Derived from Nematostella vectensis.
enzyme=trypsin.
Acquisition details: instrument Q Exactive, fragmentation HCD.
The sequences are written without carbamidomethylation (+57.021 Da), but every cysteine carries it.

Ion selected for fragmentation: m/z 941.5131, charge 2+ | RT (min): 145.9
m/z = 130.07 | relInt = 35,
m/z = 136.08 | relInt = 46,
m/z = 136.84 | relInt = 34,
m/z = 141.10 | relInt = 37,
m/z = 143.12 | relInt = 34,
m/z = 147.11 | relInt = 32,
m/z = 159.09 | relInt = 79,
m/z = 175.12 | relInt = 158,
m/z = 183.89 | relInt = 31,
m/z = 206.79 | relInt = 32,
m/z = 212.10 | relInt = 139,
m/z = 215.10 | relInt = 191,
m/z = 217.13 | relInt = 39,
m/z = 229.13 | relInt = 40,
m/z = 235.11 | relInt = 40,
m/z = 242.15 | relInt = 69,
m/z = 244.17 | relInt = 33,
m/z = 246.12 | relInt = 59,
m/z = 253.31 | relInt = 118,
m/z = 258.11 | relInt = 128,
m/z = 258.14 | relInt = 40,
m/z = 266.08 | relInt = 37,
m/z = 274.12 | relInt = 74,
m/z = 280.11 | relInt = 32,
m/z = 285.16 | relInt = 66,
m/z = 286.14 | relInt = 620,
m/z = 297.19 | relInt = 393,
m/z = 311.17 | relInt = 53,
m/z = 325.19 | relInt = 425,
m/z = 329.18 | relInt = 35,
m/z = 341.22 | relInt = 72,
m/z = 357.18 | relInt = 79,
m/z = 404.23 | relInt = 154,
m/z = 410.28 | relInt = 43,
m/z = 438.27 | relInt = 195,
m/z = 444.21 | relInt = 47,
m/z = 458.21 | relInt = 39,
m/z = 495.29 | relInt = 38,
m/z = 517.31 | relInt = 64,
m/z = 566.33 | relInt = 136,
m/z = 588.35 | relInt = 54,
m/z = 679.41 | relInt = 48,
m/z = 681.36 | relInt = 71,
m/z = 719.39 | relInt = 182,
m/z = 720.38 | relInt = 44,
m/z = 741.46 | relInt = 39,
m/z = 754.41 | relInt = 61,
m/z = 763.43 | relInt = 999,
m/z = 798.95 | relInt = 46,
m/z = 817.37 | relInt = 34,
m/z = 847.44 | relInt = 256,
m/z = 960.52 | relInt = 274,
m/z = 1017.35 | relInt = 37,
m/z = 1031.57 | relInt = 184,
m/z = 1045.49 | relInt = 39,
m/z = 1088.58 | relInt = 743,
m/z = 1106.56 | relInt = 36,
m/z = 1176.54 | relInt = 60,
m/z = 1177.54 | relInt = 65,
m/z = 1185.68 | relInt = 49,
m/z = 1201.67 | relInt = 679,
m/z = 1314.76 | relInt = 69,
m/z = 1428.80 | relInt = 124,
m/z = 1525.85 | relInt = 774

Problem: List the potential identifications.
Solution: VDAAPGGILGALQMALTQR
Estimated probability: 99%
Close rivals: none

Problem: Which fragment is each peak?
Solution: 175.12 y(1), 404.23 y(3), 517.31 y(4), 588.35 y(5), 719.39 y(6), 847.44 y(7), 960.52 y(8), 1031.57 y(9), 1088.58 y(10), 1201.67 y(11), 1314.76 y(12), 1428.80 y(14), 1525.85 y(15), 763.43 y(15)^2, 798.95 y(16)^2, 215.10 b(2), 286.14 b(3), 357.18 b(4), 681.36 b(8), 754.41 y(15)-18^2, 258.14 a(3), 329.18 a(4), 212.10 internal PGG, 242.15 internal LQ, 258.11 internal DAA, 325.19 internal PGGI, 341.22 internal GGIL, 438.27 internal PGGIL

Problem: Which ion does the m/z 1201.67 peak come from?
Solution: The peak at m/z 1201.67 belongs to y(11), i.e. the last 11 residues (LGALQMALTQR), charge 1+.